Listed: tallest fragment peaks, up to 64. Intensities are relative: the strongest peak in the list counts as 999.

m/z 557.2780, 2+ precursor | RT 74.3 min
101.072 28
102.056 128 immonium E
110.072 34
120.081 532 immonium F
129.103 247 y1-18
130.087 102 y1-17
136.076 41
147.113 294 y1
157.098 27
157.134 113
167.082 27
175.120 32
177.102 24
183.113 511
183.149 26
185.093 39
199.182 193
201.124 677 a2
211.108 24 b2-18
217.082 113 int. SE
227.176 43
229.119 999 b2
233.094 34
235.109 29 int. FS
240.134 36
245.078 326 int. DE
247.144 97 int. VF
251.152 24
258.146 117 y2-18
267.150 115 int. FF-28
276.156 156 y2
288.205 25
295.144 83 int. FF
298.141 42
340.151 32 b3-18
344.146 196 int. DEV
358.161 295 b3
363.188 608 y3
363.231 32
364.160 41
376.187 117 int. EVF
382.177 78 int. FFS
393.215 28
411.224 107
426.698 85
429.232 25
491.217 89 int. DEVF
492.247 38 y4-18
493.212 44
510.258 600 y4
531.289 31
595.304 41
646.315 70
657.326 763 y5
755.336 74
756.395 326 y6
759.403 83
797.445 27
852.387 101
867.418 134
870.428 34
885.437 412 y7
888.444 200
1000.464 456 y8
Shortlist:
  LDEVFFSEK (near certain)
Chemical formula: C52H76N10O17
Calculated mass: 1112.5390 Da
Mass error: +2.2 ppm
Intensity explained: 77%
Backbone bonds with an ion: 8 of 8
Precursor neutral mass: 1112.541 Da

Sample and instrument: The material is from Homo sapiens. Snap-frozen tissue washed in PBS, lysed in 8 M urea with sonication, trypsin digested, C18 cleanup; 1 µg peptides on nano-LC Q Exactive, 240 min gradient, label-free DDA. Conditions of this sample: material: brain tumor tissue; clinical group: meningioma. The sample was digested using trypsin. Data were collected with HCD fragmentation on Q Exactive.